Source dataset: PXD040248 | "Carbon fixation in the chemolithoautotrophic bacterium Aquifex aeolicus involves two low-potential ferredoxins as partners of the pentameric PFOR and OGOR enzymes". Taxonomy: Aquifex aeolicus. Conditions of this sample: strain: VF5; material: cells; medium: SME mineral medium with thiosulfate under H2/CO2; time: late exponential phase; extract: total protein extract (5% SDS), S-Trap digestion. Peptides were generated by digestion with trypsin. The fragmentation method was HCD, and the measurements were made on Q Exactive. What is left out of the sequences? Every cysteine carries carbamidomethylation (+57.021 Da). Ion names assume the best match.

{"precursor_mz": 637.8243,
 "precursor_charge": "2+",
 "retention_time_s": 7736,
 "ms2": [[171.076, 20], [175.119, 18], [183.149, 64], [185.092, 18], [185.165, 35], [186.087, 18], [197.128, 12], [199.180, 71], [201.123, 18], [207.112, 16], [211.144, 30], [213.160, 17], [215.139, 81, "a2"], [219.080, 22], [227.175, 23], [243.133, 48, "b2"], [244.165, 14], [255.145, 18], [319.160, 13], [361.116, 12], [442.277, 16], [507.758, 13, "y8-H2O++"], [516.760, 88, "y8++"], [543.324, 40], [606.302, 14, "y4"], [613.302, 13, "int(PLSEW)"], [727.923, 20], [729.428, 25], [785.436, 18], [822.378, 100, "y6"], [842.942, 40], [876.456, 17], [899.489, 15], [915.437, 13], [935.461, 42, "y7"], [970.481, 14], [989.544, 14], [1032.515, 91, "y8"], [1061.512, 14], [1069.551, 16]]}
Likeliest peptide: LEPLSEWWSK
Confidence in the match: fair, 75%
Could also be: other, speculative, 25%
Neutral mass: 1273.634 Da